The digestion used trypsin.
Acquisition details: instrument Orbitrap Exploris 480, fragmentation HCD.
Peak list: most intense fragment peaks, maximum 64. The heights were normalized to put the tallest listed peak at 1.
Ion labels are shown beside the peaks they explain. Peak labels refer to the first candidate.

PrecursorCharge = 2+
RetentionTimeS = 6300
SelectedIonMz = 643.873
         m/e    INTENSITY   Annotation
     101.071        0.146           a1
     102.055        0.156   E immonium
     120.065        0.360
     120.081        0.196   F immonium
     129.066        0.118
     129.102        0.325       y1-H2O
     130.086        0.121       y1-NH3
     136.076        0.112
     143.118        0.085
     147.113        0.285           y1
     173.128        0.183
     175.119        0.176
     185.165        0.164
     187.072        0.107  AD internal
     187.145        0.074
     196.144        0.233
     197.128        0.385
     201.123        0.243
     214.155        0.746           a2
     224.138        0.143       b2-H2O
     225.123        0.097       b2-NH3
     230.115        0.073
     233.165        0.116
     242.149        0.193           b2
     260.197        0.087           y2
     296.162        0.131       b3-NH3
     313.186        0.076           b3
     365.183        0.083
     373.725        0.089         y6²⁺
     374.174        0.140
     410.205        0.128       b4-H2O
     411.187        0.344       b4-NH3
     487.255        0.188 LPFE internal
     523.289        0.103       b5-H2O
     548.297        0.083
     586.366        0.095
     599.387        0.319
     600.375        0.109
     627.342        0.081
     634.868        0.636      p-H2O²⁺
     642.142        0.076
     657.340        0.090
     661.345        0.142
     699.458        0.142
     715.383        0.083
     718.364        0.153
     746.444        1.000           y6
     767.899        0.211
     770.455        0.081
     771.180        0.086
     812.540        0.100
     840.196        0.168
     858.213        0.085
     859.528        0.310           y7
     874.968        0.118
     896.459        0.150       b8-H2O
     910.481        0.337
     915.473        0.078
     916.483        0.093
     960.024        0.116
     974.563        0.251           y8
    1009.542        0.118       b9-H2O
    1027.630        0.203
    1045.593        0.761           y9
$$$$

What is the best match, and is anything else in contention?
QIADLPFELLK
Estimated probability: 99%

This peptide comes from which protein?
Carbamoyl-phosphate synthase (Glutamine-hydrolyzing) large subunit (carB, A0AAQ0LPE1, Bacteroides intestinalis), residues 476 to 486.